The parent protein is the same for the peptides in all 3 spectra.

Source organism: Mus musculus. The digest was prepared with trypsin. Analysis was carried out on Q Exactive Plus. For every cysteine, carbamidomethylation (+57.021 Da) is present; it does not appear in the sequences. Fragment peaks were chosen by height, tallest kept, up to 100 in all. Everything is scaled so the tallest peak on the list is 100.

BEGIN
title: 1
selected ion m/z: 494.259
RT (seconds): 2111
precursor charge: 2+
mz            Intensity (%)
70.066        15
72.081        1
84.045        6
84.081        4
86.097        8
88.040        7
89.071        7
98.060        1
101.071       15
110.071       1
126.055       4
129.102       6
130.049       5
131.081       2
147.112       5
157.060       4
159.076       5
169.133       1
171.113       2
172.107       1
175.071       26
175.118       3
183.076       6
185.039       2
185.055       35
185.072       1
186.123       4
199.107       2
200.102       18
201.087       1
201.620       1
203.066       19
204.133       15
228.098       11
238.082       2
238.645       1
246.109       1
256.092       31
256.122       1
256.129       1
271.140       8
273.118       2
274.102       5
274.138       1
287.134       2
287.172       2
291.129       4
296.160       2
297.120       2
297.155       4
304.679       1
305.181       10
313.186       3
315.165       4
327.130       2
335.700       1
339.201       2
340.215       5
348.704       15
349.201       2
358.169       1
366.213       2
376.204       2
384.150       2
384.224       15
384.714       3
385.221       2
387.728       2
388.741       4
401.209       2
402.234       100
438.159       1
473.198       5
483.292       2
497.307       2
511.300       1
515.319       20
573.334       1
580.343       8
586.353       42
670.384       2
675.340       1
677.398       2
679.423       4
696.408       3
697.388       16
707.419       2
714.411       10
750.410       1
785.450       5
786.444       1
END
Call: DSAQALPTGK [confident, 99%]
Ion assignments: imm. P = 70.066, imm. Q-NH3 = 84.045, imm. K-NH3 = 84.081, imm. L/I = 86.097, a1 = 88.040, imm. Q = 101.071, y1-H2O = 129.102, internal-SA-CO = 131.081, y1 = 147.112, internal-SA = 159.076, internal-PT-CO = 171.113, internal-AQ-CO = 172.107, a2 = 175.071, b2-H2O = 185.055, y2-H2O = 186.123, internal-PT = 199.107, internal-AQ = 200.102, b2 = 203.066, y2 = 204.133, a3 = 246.109, b3-H2O = 256.092, internal-PTG = 256.129, internal-AQA = 271.140, b3 = 274.102, internal-SAQ = 287.134, y3-H2O = 287.172, y3 = 305.181, internal-QAL = 313.186, y7-H2O^2+ = 348.704, y7-NH3^2+ = 349.201, internal-SAQA = 358.169, b4-H2O = 384.150, y4-H2O = 384.224, y8-NH3^2+ = 384.714, y4 = 402.234, b5 = 473.198, y5-H2O = 497.307, y5 = 515.319, y6 = 586.353, y7-H2O = 696.408, y7-NH3 = 697.388, y7 = 714.411, y8 = 785.450
Probable second peptide in the scan: RPEKPVPPPPPAAK, 3+, precursor 494.29. Ions: y5 = 483.292, b4 = 511.300, y6 = 580.343, y7 = 677.398, b6 = 707.419

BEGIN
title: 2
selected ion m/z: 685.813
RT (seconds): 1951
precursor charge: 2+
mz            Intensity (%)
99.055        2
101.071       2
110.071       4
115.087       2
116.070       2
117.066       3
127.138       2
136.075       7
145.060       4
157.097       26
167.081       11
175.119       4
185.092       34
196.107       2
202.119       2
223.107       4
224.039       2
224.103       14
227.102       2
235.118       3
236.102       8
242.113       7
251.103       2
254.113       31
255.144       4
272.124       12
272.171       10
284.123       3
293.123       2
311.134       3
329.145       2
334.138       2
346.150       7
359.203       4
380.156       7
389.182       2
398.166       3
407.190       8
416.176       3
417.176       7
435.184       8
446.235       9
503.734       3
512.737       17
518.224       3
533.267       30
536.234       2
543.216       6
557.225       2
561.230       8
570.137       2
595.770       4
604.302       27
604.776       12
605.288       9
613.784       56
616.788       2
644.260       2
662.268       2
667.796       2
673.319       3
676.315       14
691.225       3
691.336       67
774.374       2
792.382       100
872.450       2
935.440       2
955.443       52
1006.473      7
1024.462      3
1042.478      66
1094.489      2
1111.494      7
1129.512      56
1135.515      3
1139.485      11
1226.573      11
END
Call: GSPSSYTSASSSPR [confident, 99%]
Ion assignments: a2 = 117.066, imm. Y = 136.075, b2 = 145.060, internal-SP-CO = 157.097, internal-SP-H2O = 167.081, y1 = 175.119, internal-SP = 185.092, internal-SY-CO = 223.107, b3-H2O = 224.103, b3 = 242.113, internal-SY = 251.103, internal-SPS-H2O = 254.113, y2-NH3 = 255.144, internal-SPS = 272.124, y2 = 272.171, b4-H2O = 311.134, b4 = 329.145, y3 = 359.203, b5-H2O = 398.166, b5 = 416.176, internal-PSSY = 435.184, y4 = 446.235, y10-H2O^2+ = 512.737, y5 = 533.267, internal-PSSYT = 536.234, b6-H2O = 561.230, y6 = 604.302, y12-H2O^2+ = 604.776, y12^2+ = 613.784, y7-H2O = 673.319, y7 = 691.336, y8-H2O = 774.374, y8 = 792.382, y9 = 955.443, y10-H2O = 1024.462, y10 = 1042.478, y11-H2O = 1111.494, y11 = 1129.512, y12 = 1226.573

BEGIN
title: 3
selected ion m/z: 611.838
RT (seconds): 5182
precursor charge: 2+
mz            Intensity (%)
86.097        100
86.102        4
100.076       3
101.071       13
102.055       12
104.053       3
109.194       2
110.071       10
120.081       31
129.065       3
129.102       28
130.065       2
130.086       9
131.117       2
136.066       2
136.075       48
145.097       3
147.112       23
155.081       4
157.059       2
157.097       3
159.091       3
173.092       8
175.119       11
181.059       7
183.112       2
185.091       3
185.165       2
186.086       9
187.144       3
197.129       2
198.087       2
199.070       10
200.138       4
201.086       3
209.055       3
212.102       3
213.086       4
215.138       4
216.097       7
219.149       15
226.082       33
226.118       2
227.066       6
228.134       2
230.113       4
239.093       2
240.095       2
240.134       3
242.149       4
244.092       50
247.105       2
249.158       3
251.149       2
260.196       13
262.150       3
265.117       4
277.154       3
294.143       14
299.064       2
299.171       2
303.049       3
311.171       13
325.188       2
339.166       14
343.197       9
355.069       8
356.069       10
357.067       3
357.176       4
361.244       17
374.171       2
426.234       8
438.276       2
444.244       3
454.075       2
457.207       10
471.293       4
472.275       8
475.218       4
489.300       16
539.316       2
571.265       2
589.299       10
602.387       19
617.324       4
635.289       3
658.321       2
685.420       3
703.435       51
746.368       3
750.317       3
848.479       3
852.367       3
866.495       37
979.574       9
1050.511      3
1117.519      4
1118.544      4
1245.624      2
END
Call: ENLYTIQTLK [confident, 99%]
Ion assignments: imm. L/I = 86.097, imm. Q = 101.071, a1 = 102.055, y1-H2O = 129.102, y1-NH3 = 130.086, imm. Y = 136.075, y1 = 147.112, internal-TI-CO = 187.144, internal-TI-H2O = 197.129, internal-NL-CO = 200.138, internal-QT-H2O = 212.102, internal-TI = 215.138, a2 = 216.097, b2-H2O = 226.082, b2-NH3 = 227.066, internal-NL = 228.134, internal-QT = 230.113, internal-IQ = 242.149, b2 = 244.092, internal-YT-H2O = 247.105, internal-LY-CO = 249.158, y2 = 260.196, internal-YT = 265.117, internal-LY = 277.154, internal-TIQ-H2O = 325.188, b3-H2O = 339.166, internal-TIQ = 343.197, b3 = 357.176, y3 = 361.244, internal-TIQT = 444.244, y4-H2O = 471.293, y4-NH3 = 472.275, y4 = 489.300, y5 = 602.387, y6-H2O = 685.420, y6 = 703.435, y7-H2O = 848.479, y7 = 866.495, y8 = 979.574

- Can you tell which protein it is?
  Epsin-3 (Epn3, Q91W69).

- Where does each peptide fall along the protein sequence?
  ENLYTIQTLK (98-107), GSPSSYTSASSSPR (174-187), DSAQALPTGK (435-444).

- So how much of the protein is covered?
  34 of its 636 residues (5%).